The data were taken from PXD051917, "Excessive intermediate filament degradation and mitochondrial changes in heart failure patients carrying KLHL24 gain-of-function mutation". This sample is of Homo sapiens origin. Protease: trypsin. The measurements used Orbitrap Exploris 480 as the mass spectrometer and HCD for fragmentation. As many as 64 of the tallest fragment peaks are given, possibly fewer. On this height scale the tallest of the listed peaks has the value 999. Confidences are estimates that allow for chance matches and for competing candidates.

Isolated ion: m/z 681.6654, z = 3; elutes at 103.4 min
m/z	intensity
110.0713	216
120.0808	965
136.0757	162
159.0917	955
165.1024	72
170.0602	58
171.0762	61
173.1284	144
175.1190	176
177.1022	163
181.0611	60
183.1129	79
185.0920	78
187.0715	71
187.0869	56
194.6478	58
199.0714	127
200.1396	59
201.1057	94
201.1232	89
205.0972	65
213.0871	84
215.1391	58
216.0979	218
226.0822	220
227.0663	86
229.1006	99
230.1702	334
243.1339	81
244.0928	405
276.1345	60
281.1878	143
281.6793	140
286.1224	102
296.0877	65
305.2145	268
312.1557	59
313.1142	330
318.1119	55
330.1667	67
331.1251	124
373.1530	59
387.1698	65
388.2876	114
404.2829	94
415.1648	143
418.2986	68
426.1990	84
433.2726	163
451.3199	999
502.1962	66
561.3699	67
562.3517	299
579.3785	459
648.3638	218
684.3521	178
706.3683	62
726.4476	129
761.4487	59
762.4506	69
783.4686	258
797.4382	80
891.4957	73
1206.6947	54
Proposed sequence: NESLESPMGEWGFQK[TMTpro]
Conf.: 90%
Explained intensity: 71% | From protein: Starch-binding domain-containing protein 1 (STBD1, O95210) | Taxon: Homo sapiens
Peaks accounted for: 451.3199 [y1] | 579.3785 [y2] | 726.4476 [y3] | 783.4686 [y4] | 244.0928 [b2] | 331.1251 [b3] | 561.3699 [y2-H2O] | 562.3517 [y2-NH3] | 281.6793 [y2-NH3²⁺] | 226.0822 [b2-H2O] | 227.0663 [b2-NH3] | 313.1142 [b3-H2O] | 426.1990 [b4-H2O] | 216.0979 [a2] | 173.1284 [int. SL-CO] | 177.1022 [int. GF-CO] | 183.1129 [int. SL-H2O] | 185.0920 [int. SP] | 187.0715 [int. GE] | 201.1057 [int. PM-CO] | 201.1232 [int. SL] | 205.0972 [int. GF] | 215.1391 [int. LE-CO] | 229.1006 [int. PM] | 243.1339 [int. LE] | 276.1345 [int. FQ] | 286.1224 [int. PMG] | 312.1557 [int. ESL-H2O] | 318.1119 [int. MGE] | 330.1667 [int. ESL] | 373.1530 [int. GEW] | 415.1648 [int. PMGE] | 120.0808 [F immonium] | 159.0917 [W immonium] | 305.2145 [intact tag]